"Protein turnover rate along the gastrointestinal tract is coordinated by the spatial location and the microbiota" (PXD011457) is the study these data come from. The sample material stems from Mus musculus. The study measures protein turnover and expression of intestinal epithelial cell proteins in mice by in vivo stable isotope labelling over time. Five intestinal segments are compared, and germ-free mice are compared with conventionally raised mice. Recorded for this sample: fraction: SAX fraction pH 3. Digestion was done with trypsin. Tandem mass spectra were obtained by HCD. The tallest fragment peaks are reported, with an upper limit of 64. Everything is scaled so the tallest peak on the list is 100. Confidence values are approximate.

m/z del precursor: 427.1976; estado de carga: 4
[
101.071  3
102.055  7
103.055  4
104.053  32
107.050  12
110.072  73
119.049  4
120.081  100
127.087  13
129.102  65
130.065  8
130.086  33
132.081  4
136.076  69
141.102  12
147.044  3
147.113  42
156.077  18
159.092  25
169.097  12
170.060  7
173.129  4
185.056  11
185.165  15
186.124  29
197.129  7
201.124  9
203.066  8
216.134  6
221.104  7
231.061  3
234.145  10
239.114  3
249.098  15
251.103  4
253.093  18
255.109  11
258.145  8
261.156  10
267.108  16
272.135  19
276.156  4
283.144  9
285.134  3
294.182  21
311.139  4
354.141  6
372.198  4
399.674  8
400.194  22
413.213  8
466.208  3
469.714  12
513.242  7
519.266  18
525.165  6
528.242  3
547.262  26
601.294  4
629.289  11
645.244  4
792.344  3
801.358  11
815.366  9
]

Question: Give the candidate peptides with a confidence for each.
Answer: DRQFMNVWTDHEK
Est. probability: 99%
Not ruled out: none close

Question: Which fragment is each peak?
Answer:
y(1) 147.113
y(2) 276.156
y(3) 413.213
y(4) 528.242
y(5) 629.289
y(6) 815.366
b(2) 272.135
b(3) 400.194
b(4) 547.262
b(6) 792.344
y(1)-H2O 129.102
y(1)-NH3 130.086
y(2)-H2O 258.145
y(6)-NH3(2+) 399.674
b(2)-NH3 255.109
a(3) 372.198
a(4) 519.266
int(HE-CO) 239.114
int(HE-H2O) 249.098
int(DH) 253.093
int(HE) 267.108
int(TDH) 354.141
imm Q 101.071
imm E 102.055
imm M 104.053
imm H 110.072
imm F 120.081
imm W 159.092